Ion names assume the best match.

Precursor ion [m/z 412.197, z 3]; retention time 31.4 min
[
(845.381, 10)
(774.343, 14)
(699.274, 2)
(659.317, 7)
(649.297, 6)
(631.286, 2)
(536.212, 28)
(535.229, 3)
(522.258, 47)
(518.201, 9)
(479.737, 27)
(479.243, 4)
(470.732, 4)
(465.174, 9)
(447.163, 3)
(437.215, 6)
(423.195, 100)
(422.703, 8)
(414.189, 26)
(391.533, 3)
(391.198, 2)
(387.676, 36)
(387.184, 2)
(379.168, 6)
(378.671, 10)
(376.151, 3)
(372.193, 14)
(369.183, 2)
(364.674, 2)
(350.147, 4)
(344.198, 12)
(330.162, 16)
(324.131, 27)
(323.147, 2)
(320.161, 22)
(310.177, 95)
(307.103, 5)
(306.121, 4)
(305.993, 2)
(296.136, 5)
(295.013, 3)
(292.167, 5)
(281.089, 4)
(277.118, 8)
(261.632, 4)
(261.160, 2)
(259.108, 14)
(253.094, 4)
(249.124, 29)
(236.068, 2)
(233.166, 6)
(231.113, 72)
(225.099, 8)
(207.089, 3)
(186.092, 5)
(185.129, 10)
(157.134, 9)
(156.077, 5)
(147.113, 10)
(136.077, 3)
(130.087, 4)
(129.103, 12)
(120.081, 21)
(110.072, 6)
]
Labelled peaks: y1 +K 147.11, y2 +Y 310.18, y4 +PD 522.26, y4(2+) 261.63, y5 +H 659.32, y5(2+) 330.16, y6 +N(deam) 774.34, y6(2+) 387.68, y7 +A 845.38, y7(2+) 423.20, y8(2+) +I 479.74, y8(3+) 320.16, y9(3+) +F 369.18, b2 +EF 277.12, y1-H2O 129.10, y1-NH3 130.09, y2-H2O 292.17, y6-H2O(2+) 378.67, y7-H2O(2+) 414.19, y8-H2O(2+) 470.73, b2-H2O 259.11, b3-H2O 372.19, a2 249.12, IA-CO internal 157.13, IA internal 185.13, N(deam)H-CO internal 225.10, FI-CO internal 233.17, N(deam)H internal 253.09, FI internal 261.16, AN(deam)H internal 324.13, N(deam)HP internal 350.15, PDY internal 376.15, IAN(deam)H internal 437.22, N(deam)HPD internal 465.17, immonium H 110.07, immonium F 120.08, immonium Y 136.08
Ranking:
- EFIAN(deam)HPDYK | very strong
Theoretical neutral mass: 1233.5666 Da
Explained intensity: 75%
Residues whose order the peaks leave open: P7-D8

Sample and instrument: The sample derives from Homo sapiens. Proteins were proteolysed with trypsin. Acquired with HCD fragmentation.